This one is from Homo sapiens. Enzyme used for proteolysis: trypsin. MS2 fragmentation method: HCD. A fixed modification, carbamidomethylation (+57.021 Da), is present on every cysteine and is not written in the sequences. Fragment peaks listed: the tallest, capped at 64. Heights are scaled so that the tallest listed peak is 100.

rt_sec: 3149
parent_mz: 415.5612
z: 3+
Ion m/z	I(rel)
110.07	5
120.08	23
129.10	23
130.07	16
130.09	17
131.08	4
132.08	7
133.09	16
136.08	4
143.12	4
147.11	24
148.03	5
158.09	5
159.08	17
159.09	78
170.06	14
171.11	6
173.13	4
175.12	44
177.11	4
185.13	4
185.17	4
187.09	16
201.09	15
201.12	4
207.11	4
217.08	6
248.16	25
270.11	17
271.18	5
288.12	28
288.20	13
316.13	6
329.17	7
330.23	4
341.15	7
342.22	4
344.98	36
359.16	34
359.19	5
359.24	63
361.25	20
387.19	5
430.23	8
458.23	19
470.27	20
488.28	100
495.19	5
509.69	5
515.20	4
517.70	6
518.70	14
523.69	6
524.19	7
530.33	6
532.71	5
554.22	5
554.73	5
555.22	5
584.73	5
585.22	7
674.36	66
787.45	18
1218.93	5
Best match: ASEAVLWEALR
Estimated confidence: 0.99
Modified residues: none
Elemental formula: C56H89N15O17
Precursor error: +4.6 ppm
Intensity explained: 62%
Bond coverage: 9 of 10
Precursor neutral mass: 1243.662 Da
Order taken from the database: A1-S2
Marked peaks: y1 = 175.12, y2 = 288.20, y3 = 359.24, y4 = 488.28, y5 = 674.36, y6 = 787.45, b2 = 159.08, b3 = 288.12, b4 = 359.16, b5 = 458.23, y1-17 = 158.09, y2-17 = 271.18, y3-17 = 342.22, y4-18 = 470.27, y5-17^2+ = 329.17, b3-18 = 270.11, b4-18 = 341.15, a2 = 131.08, a5 = 430.23, internal-AV-28 = 143.12, internal-AV = 171.11, internal-AL = 185.13, internal-EA = 201.09, internal-SE = 217.08, internal-WE = 316.13, internal-SEAV = 387.19, imm W = 159.09